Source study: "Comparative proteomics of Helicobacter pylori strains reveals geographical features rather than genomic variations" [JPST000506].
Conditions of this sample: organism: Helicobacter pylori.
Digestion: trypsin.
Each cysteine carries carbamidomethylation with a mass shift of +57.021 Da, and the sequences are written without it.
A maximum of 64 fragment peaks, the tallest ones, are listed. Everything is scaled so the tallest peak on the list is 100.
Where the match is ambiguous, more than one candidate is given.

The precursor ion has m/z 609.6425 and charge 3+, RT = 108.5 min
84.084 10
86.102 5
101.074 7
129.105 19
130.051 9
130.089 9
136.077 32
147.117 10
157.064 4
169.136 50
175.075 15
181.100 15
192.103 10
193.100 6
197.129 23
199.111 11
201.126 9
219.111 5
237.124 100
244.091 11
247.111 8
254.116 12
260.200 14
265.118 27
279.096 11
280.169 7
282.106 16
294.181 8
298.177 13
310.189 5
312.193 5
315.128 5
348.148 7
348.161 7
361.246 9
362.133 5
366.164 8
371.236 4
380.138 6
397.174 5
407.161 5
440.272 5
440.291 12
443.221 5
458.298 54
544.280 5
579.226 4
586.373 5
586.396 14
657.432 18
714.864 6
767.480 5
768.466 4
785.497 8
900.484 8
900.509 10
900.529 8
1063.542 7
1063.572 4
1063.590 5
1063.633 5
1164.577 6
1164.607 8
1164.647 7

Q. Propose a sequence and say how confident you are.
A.
1. DSPVTYTYDQAKPTIK (0.99)

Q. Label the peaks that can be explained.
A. 458.298 y4, 136.077 immonium Y, 657.432 y6, 282.106 b3-H2O, 586.396 y5, 260.200 y2, 298.177 internal-PVT, 440.291 y4-H2O, 900.509 y8, 361.246 y3, 1164.607 y10, 294.181 internal-PTI-H2O, 785.497 y7, 280.169 internal-PVT-H2O, 714.864 y12²⁺, 407.161 internal-YDQ, 312.193 internal-PTI, 767.480 y7-H2O, 768.466 y7-NH3, 1063.572 y9

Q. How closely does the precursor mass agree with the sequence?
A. From the calculated m/z, 609.6439, an error of -2.3 ppm follows.

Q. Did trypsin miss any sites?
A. No missed sites.

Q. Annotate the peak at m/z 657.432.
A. mz=657.432; ion=y6; description=the last 6 residues (AKPTIK), charge 1+

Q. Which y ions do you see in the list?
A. y2, y3, y4, y5, y6, y7, y8, y9, y10 and y12.